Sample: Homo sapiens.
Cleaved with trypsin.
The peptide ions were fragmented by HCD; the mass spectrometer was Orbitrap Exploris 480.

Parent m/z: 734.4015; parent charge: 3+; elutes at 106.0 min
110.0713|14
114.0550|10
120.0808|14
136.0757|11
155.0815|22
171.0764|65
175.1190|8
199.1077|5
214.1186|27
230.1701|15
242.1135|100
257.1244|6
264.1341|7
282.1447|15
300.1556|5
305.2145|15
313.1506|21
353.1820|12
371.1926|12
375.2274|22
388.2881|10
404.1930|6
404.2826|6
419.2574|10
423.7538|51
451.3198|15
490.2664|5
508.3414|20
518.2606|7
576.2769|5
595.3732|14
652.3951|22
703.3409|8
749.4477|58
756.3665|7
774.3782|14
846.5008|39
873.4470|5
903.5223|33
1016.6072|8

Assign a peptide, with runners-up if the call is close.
{"(+42.01)-AGAAPTTAFGQAVIGPPGSGK(+304.21)": 0.99}

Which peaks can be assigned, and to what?
b1 114.0550, immonium F 120.0808, int. GP 155.0815, b2 171.0764, int. PT 199.1077, a3 214.1186, b3 242.1135, int. GQA 257.1244, int. PTT-H2O 282.1447, int. PTT 300.1556, whole tag 305.2145, b4 313.1506, int. APTT 371.1926, y5++ 375.2274, int. AFGQ 404.1930, y6++ 423.7538, y1 451.3198, y2 508.3414, int. PTTAF 518.2606, y3 595.3732, y4 652.3951, y5 749.4477, y6 846.5008, y7 903.5223, y8 1016.6072